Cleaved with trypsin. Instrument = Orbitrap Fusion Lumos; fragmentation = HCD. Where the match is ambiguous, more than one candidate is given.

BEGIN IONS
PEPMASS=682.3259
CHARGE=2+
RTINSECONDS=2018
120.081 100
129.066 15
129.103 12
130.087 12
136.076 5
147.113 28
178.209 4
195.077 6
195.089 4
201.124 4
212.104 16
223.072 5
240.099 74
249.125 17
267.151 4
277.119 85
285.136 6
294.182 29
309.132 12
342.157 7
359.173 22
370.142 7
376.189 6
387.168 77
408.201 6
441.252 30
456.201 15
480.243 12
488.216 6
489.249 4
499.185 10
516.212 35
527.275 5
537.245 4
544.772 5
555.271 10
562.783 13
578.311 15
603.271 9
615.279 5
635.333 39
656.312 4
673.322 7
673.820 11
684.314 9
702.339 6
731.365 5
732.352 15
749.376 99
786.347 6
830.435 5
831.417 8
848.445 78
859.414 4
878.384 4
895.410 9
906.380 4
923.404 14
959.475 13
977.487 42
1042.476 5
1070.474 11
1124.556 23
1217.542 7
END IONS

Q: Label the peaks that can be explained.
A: y1+ +K = 147.113; y2+ +F = 294.182; y3+ +F = 441.252; y4+ +H = 578.311; y5+ +G = 635.333; y6+ +N = 749.376; y7+ +V = 848.445; y8+ +E = 977.487; y8++ = 489.249; y9+ +F = 1124.556; y9++ = 562.783; b2+ +[Gln->pyro-Glu]-QQ = 240.099; b3+ +F = 387.168; b4+ +E = 516.212; b5+ +V = 615.279; b7+ +NG = 786.347; b8+ +H = 923.404; b9+ +F = 1070.474; b10+ +F = 1217.542; y1-H2O+ = 129.103; y1-NH3+ = 130.087; y6-NH3+ = 732.352; y7-NH3+ = 831.417; y8-H2O+ = 959.475; y8-H2O++ = 480.243; b2-NH3+ = 223.072; b3-NH3+ = 370.142; b4-NH3+ = 499.185; b8-NH3+ = 906.380; a2+ = 212.104; a3+ = 359.173; a4+ = 488.216; a8+ = 895.410; a9+ = 1042.476; p-H2O++ = 673.322; p-NH3++ = 673.820; int GH = 195.089; int FE-CO = 249.125; int FE = 277.119; int HF = 285.136; int NGH = 309.132; int GHF = 342.157; int FEV = 376.189; int VNGH = 408.201; int NGHF = 456.201; F immonium = 120.081

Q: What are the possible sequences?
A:
* [Gln->pyro-Glu]-QQFEVNGHFFK, probability 0.99

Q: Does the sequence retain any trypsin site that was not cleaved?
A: No.